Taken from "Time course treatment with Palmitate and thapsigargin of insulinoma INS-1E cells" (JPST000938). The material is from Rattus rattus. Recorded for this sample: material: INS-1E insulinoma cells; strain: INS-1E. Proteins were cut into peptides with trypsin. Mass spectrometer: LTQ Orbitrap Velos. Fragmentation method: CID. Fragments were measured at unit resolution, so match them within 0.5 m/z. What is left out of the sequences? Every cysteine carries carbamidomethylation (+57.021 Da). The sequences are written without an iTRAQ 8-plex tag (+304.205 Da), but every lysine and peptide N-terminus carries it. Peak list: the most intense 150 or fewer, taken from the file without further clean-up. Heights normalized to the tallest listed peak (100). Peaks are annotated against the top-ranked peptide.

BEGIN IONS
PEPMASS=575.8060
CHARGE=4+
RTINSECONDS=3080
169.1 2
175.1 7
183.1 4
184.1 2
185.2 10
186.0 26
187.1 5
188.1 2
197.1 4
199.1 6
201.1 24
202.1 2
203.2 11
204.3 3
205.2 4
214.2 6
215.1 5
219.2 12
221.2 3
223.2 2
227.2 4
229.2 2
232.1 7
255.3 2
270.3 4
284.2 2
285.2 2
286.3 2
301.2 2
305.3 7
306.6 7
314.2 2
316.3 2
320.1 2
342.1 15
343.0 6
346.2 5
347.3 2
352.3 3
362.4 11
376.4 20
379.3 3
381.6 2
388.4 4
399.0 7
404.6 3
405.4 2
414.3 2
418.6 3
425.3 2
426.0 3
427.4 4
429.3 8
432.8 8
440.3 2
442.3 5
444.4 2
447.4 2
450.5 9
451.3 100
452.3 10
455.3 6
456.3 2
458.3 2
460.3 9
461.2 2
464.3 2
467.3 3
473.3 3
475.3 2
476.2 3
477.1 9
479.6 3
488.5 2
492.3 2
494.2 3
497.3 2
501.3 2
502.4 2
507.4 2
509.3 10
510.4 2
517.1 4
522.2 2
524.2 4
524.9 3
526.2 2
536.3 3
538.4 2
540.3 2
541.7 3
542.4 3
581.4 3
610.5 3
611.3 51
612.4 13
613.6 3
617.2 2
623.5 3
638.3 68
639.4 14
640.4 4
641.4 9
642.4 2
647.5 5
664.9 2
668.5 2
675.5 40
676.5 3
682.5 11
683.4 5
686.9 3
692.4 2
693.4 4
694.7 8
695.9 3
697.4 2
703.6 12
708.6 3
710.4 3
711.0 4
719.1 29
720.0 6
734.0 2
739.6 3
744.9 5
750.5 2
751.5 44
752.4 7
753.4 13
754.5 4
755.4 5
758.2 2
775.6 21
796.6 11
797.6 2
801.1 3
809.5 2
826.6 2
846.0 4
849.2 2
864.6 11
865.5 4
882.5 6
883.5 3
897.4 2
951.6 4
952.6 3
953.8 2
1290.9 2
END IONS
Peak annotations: 342.1 is y_3++, 362.4 is b_1, 376.4 is b_4++, 432.8 is b_5++, 451.3 is y_1, 452.3 is y_1 iso1, 509.3 is b_2, 510.4 is b_2 iso1, 611.3 is y_2, 612.4 is y_2 iso1, 638.3 is b_3, 639.4 is b_3 iso1, 675.5 is y_9++, 682.5 is y_3, 683.4 is y_3 iso1, 703.6 is b_10++, 719.1 is y_10++, 751.5 is b_4, 752.4 is b_4 iso1, 775.6 is y_11++, 796.6 is y_4, 797.6 is y_4 iso1, 864.6 is b_5, 865.5 is b_5 iso1, 951.6 is b_6, 952.6 is b_6 iso1
Likeliest peptide: GM[Oxidation]ELLSPEDLVNACK (confidence 99%)
Mods: oxidation on M2
Bonds covered: 11 of 14
Neutral mass: 2299.195 Da
Stretches of unproven order: P7-L10